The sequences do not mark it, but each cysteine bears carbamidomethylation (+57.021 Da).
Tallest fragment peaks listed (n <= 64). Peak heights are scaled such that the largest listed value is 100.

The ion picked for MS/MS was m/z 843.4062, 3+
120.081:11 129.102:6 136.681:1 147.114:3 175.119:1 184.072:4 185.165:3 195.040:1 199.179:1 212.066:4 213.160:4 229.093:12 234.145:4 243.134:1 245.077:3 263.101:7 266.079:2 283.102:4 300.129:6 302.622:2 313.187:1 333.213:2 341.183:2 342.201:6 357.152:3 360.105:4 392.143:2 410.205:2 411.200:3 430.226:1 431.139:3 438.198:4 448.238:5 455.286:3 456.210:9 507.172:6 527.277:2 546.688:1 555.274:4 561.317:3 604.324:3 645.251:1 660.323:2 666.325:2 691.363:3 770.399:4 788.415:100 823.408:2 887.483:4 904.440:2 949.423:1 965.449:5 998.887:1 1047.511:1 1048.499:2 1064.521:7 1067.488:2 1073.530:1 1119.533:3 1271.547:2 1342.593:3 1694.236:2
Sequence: NNAGFPHNIVFDEDAVPSGVDVSK - secure, 99%
PTMs: none; Elemental formula: C111H166N30O38; Calculated monoisotopic mass: 2527.1979 Da; Precursor error: -0.5 ppm; Matched intensity: 80%; Bond coverage: 14 of 23; Taxon: Brachypodium distachyon; Precursor neutral mass: 2527.197 Da; Order not shown by the fragments: F5-I9, F11-E13, D14-A15, G19-V20
Explained peaks:
y8	788.415
b2	229.093
imm F	120.081
int PSGVD	456.210
b10	1064.521
int FD	263.101
y1-H2O	129.102
int FDED	507.172
b3	300.129
y4	448.238
b9	965.449
int PSGVDV	555.274
b2-NH3	212.066
b3-NH3	283.102
y9	887.483
y8-H2O	770.399
int IV	213.160
y2	234.145
int DED	360.105
y7	691.363
int PHNIV	561.317
int DEDA	431.139
y1	147.114
y6	604.324
b4	357.152
int DE	245.077
int IV-CO	185.165
y3	333.213
int FDE	392.143
int VPSG	341.183
b10-NH3	1047.511
y11	1073.530
y4-H2O	430.226

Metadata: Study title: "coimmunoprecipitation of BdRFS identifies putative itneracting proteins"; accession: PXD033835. The sample was sourced from Brachypodium distachyon. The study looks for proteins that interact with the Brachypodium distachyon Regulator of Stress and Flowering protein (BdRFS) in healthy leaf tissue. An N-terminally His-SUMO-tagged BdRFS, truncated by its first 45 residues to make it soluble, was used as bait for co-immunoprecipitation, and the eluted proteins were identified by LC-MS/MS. Sample details: material: leaf; health: healthy; extract: co-immunoprecipitation eluate, in-gel trypsin digest. Protease used: trypsin. The mass spectrometer used for acquisition was Q Exactive HF. Charge deconvolution was applied to those fragments whose charge was readable.